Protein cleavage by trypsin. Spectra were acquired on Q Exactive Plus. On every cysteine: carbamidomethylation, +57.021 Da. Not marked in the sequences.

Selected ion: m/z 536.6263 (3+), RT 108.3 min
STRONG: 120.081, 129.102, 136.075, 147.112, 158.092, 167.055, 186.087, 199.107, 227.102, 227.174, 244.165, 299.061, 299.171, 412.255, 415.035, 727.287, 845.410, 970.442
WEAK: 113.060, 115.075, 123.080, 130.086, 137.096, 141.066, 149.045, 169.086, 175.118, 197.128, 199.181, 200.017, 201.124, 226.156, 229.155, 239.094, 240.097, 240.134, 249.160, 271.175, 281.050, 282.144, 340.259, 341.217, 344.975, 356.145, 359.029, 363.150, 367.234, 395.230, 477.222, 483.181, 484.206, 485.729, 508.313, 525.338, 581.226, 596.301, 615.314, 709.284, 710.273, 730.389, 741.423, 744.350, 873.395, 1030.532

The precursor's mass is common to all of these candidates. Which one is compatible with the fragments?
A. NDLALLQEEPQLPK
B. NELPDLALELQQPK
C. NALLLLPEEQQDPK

Choice C (NALLLLPEEQQDPK). The matched b and y ions number 2 for A, 2 for B and 11 for C.

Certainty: confident
Marked peaks: 129.102 y(1)-H2O; 130.086 y(1)-NH3; 147.112 y(1); 158.092 a(2); 186.087 b(2); 226.156 y(2)-H2O; 244.165 y(2); 271.175 a(3); 282.144 b(3)-NH3; 299.171 b(3); 340.259 LLL internal; 356.145 PEE internal; 395.230 b(4)-NH3; 412.255 b(4); 484.206 PEEQ internal; 485.729 y(8)(2+); 508.313 b(5)-NH3; 525.338 b(5); 615.314 y(5); 727.287 PEEQQD internal; 744.350 y(6); 873.395 y(7); 970.442 y(8)